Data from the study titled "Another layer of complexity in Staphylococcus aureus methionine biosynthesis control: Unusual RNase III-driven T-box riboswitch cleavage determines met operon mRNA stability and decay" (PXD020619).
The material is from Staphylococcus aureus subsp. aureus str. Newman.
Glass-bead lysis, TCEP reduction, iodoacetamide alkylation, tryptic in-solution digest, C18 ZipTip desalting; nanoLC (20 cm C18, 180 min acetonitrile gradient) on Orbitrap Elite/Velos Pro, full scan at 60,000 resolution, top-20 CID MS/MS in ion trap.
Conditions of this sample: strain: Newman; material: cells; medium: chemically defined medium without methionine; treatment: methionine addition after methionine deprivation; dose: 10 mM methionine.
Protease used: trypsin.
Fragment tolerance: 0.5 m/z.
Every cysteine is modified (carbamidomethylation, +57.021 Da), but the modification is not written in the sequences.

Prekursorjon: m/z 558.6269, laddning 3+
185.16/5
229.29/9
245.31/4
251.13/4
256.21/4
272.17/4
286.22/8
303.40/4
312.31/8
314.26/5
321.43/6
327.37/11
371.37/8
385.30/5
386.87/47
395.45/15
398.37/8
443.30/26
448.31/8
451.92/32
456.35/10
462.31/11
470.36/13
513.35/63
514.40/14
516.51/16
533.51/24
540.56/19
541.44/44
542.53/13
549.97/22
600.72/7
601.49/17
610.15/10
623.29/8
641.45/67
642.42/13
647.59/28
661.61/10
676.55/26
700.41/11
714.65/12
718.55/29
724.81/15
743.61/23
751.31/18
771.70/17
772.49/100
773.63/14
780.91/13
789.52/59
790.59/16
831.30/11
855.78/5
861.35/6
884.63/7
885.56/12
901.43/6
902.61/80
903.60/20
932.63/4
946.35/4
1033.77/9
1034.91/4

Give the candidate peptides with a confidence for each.
LGGYAVDLLMQGETAK(+8.01), probability 99%

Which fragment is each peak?
321.43 [y6++], 327.37 [y3], 395.45 [b8++], 451.92 [b9++], 456.35 [y4], 462.31 [b5], 513.35 [y5], 514.40 [y5 isotope], 610.15 [b12++], 641.45 [y6], 676.55 [b7], 724.81 [b14++], 743.61 [y14-H2O++], 772.49 [y7], 773.63 [y7 isotope], 780.91 [y15++], 789.52 [b8], 790.59 [b8 isotope], 884.63 [b9-H2O], 885.56 [y8], 902.61 [b9], 903.60 [b9 isotope], 1033.77 [b10], 1034.91 [b10 isotope]

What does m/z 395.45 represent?
The peak at m/z 395.45 comes from b8++, that is, the first 8 residues (LGGYAVDL), charge 2+.